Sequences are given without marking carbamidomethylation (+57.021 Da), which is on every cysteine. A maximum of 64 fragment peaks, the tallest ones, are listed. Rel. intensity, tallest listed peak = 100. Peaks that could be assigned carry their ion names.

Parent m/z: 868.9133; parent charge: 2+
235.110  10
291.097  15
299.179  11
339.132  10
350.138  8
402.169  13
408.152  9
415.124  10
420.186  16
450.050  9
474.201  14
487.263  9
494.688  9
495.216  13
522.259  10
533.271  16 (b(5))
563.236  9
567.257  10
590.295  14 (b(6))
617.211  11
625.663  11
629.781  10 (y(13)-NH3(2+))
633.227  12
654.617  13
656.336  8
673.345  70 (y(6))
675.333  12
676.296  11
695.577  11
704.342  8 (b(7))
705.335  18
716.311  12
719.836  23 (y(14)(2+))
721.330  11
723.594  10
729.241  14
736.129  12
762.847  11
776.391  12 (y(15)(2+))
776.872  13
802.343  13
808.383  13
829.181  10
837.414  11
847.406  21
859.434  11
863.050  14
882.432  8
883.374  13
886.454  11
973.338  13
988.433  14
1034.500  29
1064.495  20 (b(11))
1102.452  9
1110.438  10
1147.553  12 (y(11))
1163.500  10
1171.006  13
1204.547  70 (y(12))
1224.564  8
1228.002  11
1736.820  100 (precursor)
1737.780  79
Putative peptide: GQIYAGNGGVM[+15.9949]PAWSGR 90%
Error: +1.2 ppm; Matched intensity: 34%; Cleavages seen: 6 of 16; Neutral mass: 1735.812 Da

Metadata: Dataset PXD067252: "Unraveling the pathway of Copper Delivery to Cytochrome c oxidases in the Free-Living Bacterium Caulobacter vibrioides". The origin of the sample is Caulobacter vibrioides NA1000. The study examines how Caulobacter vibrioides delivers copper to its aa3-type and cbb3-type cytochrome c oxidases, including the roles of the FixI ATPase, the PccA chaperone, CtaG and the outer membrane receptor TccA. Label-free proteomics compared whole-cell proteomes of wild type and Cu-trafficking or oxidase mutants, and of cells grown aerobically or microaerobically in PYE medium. The protease used was trypsin. Spectra were acquired on timsTOF Pro.